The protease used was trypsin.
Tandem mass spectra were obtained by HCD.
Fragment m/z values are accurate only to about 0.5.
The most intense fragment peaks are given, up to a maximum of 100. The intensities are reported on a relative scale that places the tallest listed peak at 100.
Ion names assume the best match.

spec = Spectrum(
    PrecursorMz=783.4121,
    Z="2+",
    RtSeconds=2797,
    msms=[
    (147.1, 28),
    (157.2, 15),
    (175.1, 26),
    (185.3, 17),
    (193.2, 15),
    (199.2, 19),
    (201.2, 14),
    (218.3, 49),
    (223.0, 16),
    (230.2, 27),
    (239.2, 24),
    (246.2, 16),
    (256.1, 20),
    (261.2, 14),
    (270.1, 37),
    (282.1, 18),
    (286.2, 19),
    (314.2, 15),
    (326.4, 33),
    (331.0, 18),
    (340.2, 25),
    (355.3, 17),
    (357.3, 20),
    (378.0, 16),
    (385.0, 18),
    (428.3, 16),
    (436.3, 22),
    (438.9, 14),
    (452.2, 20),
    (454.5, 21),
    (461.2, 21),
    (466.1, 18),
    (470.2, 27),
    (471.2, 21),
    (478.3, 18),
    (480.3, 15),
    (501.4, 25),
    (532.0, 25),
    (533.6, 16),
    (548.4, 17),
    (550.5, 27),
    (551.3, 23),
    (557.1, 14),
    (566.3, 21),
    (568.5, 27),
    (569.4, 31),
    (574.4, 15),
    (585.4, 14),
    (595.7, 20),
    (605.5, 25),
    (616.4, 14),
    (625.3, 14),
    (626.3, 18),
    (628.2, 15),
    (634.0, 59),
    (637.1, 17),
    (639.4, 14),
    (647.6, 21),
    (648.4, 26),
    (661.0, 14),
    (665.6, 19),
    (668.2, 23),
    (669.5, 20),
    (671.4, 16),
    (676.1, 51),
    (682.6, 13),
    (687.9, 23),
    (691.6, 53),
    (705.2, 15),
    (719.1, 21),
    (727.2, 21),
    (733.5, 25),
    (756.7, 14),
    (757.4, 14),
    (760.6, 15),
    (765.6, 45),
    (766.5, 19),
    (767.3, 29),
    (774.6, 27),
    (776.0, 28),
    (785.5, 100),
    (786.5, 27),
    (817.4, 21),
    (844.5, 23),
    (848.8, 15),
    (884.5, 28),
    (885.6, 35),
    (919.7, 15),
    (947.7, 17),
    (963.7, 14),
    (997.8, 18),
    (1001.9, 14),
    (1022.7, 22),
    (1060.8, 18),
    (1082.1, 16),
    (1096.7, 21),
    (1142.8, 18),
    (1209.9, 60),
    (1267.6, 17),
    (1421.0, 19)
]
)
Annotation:
- 147.1: y1 +K
- 218.3: y2 +A
- 648.4: y6
- 785.5: y7 +H
- 884.5: y8 +V
- 997.8: y9 +I
- 557.1: y10++ +D
- 1209.9: y11 +P
- 605.5: y11++
- 634.0: y12++ +G
- 691.6: y13++ +D
- 185.3: b2 +LA
- 357.3: b4 +DG
- 569.4: b6 +PD
- 436.3: b5-H2O
- 157.2: a2
- 774.6: p-H2O++
- 786.5: y7 isotope
Suggested sequence: LADGPDIVHTETVAK
Probability correct: 99%
Alternatives: nothing close
Modified residues: none
Elemental formula: C68H112N18O24
Monoisotopic mass: 1564.8097 Da
Bond coverage: 10 of 14
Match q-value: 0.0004
Protein: Acyl-CoA dehydrogenase, putative (DR_A0196, Q9RYW0)
Position in protein: 385-399
Residues whose order the peaks leave open: L1-A2, T10-V13